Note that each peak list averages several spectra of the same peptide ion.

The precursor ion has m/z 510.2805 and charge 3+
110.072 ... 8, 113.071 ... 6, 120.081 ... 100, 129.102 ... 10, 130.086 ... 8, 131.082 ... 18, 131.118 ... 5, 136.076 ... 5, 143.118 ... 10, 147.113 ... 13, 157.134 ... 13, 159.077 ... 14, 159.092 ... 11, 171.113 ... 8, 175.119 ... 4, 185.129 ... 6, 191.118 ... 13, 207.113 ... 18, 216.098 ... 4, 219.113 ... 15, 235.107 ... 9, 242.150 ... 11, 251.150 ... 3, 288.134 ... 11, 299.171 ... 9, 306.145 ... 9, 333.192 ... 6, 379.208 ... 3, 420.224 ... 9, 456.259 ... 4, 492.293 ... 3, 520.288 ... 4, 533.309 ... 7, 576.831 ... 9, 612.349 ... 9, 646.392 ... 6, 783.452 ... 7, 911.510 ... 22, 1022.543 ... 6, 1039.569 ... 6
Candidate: ASFALQGAHLLSWK 99%
Modifications: none
Calculated monoisotopic mass: 1527.8198 Da
Explained intensity: 90%
Bonds covered: 11 of 13
Protein match: Putative glucose-6-phosphate 1-epimerase (yeaD, P39173)
Fragment assignments: 120.081: Imm-F, 911.510: y(8), 207.113: internal SF-CO, 131.082: a(2), 219.113: internal FA, 159.077: b(2), 191.118: internal FA-CO, 147.113: y(1), 157.134: internal AL-CO, 288.134: b(3)-H2O, 242.150: internal LQ, 159.092: Imm-W, 129.102: y(1)-H2O, 299.171: internal LQG, 576.831: y(10)^2, 612.349: y(11)^2, 235.107: internal SF, 420.224: y(3), 306.145: b(3), 110.072: Imm-H, 130.086: y(1)-NH3, 533.309: y(4), 783.452: y(6), 1039.569: y(9), 1022.543: y(9)-NH3, 333.192: y(2), 646.392: y(5), 185.129: internal AL, 520.288: y(9)^2, 456.259: y(8)^2, 251.150: internal HL, 379.208: internal GAHL

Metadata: Sample source (organism): Escherichia coli. Tandem mass spectra were obtained by HCD.